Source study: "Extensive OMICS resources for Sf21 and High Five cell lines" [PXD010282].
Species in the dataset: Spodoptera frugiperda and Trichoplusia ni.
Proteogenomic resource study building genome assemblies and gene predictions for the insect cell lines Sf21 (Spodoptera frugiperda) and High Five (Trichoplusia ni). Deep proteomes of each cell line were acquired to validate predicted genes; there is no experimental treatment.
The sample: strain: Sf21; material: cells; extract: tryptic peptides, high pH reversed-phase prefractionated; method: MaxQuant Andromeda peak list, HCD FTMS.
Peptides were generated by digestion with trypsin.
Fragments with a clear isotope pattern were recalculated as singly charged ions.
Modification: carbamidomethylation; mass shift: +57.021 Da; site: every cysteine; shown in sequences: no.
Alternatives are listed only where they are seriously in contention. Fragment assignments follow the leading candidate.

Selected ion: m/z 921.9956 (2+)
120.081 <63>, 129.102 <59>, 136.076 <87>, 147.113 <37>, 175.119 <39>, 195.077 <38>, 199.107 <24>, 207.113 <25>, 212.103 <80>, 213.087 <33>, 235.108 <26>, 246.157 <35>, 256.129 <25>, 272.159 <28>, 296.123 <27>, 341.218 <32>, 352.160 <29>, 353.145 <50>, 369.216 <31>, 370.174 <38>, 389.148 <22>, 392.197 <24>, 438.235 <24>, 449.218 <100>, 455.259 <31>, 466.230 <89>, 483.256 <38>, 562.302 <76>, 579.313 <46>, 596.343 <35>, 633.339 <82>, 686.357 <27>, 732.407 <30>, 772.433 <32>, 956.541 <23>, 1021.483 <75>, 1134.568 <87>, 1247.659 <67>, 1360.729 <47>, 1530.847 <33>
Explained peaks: y1 at 147.113, y3 at 392.197, y4 at 449.218, y5 at 562.302, y6 at 633.339, y7 at 732.407, y9 at 1021.483, y10 at 1134.568, y11 at 1247.659, y12 at 1360.729, y14 at 1530.847, b2 at 212.103, b4 at 370.174, b5 at 483.256, b6 at 596.343, y1-H2O at 129.102, b2-NH3 at 195.077, b3-NH3 at 296.123, b4-H2O at 352.160, b4-NH3 at 353.145, b5-NH3 at 466.230, b6-NH3 at 579.313, a5 at 455.259, int(PT) at 199.107, int(PTG) at 256.129, int(TGL) at 272.159, int(VALG) at 341.218, int(PTGL) at 369.216, int(CEV) at 389.148
Rank 1: NPTGLLLLCEVALGNMK
ID confidence: almost certain, 99%
Modified residues: only the fixed ones | Elemental formula: C80H139N21O24S2 | Matched intensity: 77% | Bonds covered: 13 of 16 | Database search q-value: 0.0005 | Order not fixed by the main ion series: N1-P2, C9-E10, N15-M16